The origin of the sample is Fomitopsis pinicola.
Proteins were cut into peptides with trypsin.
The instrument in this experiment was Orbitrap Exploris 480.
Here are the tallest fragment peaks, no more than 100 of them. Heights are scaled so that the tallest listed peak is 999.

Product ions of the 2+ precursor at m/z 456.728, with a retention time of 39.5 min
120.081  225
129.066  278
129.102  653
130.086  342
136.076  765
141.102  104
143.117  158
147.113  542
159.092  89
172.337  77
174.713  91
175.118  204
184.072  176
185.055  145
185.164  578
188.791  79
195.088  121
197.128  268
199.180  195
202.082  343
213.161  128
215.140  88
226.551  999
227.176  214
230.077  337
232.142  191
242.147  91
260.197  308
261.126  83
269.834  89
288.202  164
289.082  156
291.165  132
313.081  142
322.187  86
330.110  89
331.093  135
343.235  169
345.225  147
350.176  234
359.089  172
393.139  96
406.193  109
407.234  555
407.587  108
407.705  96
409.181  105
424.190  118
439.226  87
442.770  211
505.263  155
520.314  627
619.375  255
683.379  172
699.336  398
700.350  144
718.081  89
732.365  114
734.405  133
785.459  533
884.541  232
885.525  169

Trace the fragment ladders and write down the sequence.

The precursor ion at m/z 456.728 carries charge 2+, so its neutral mass is 911.441 Da.

y-ion series, C-terminus onward, starting at 19.018 (water plus a proton):
y1 147.113: +128.095 = K
y2 260.197: +113.084 = L/I
y3 407.234: +147.037 = M(+15.99)
y4 520.314: +113.080 = L/I
y5 683.379: +163.065 = Y
Step from the final y ion to the whole peptide (MH+): 229.07 = possibly D + N (order not shown)

Here is the b series, read from the N-terminus and starting from a proton (1.007):
b2 230.077: +229.070 = possibly D + N (order not shown)
b3 393.139: +163.062 = Y

What the steps support is <gap 229.070>YLM(ox)LK; they leave the rest open. L is written for L/I.

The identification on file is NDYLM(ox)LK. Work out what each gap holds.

229.070 = ND (calculated 229.070)
Total: 911.442 Da calculated, 911.441 Da from the precursor.

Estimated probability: 99%
Fragment ions:
147.113 → y1
260.197 → y2
407.234 → y3
520.314 → y4
683.379 → y5
230.077 → b2
393.139 → b3
129.102 → y1-18
130.086 → y1-17
343.235 → y3-64
734.405 → y6-64
202.082 → a2
424.190 → int(YLM(ox))
136.076 → imm Y